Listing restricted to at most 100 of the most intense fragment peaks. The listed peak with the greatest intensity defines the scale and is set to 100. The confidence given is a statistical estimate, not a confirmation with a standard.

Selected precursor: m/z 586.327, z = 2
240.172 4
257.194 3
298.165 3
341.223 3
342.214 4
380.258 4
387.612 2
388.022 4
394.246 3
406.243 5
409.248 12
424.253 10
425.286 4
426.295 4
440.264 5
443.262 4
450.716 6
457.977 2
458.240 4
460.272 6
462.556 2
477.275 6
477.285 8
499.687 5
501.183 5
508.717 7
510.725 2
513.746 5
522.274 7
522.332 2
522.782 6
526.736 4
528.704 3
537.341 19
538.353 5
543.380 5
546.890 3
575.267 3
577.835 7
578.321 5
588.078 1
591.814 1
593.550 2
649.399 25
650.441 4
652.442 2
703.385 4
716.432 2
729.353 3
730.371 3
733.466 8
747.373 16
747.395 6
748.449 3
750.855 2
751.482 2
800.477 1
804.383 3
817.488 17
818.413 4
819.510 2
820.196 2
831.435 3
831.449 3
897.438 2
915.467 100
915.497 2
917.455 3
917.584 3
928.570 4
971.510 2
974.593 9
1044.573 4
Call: KKPAPKT[+79.9663]PPK, firm, 99%
Modifications: phosphorylation on T7; Molecular formula: C51H91N14O15P; Calculated monoisotopic mass: 1170.6526 Da; Intensity explained: 54%; Backbone bonds with an ion: 6 of 9; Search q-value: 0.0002; Source protein: Myosin light chain kinase, smooth muscle (MYLK, Q15746); Protein's organism: Homo sapiens; Neutral mass: 1170.639 Da; Order not fixed by the main ion series: P8-K10
What each peak is: 240.17 = b2-NH3, 257.19 = b2, 341.22 = y3, 394.25 = KPAP internal, 409.25 = y8-H3PO4 2+, 424.25 = y4-H3PO4, 425.29 = b4, 458.24 = y8 2+, 522.33 = b5, 537.34 = prec-H3PO4 2+, 649.40 = y6-H3PO4, 650.44 = b6, 733.47 = b7-H3PO4, 747.37 = y6, 817.49 = y8-H3PO4, 818.41 = y7, 831.45 = b7, 915.47 = y8

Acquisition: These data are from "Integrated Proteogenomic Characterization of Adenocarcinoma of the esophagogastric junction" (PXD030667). The sample is from Homo sapiens. Cleavage enzyme: trypsin. Run on autoflex.